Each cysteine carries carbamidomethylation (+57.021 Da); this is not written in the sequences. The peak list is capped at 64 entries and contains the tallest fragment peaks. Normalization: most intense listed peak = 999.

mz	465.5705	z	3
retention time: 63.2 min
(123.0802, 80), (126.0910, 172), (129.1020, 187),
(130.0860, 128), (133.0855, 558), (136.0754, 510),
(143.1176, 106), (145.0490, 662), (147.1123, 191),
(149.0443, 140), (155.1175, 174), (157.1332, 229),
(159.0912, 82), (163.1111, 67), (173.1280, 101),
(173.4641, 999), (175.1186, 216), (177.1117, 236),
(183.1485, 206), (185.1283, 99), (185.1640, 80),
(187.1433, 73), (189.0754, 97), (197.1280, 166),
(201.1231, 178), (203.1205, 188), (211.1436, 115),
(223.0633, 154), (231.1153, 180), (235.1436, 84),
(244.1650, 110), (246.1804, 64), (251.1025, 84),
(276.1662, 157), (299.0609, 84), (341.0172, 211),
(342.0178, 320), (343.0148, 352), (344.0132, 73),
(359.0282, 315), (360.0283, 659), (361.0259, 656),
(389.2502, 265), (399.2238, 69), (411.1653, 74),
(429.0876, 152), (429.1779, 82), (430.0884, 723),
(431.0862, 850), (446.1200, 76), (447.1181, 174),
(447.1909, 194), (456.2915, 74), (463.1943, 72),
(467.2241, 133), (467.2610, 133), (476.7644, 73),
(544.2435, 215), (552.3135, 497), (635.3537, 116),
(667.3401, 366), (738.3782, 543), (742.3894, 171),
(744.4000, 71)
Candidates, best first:
1. VMTDPIADYLTR, 70%
2. MVTDPIADYLTR, 25%
The fragments do not clearly separate these candidates.
Observed mass: 1393.690 Da
Assignments (first sequence): Imm-Y 136.0754, y1 175.1186, a2 203.1205, b2 231.1153, y2 276.1662, y3 389.2502, b4-H2O 429.1779, b4 447.1909, b5 544.2435, y4 552.3135, y5 667.3401, y6 738.3782

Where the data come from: Enzymatic digestion was performed using trypsin. Data were collected with HCD fragmentation on Orbitrap Fusion.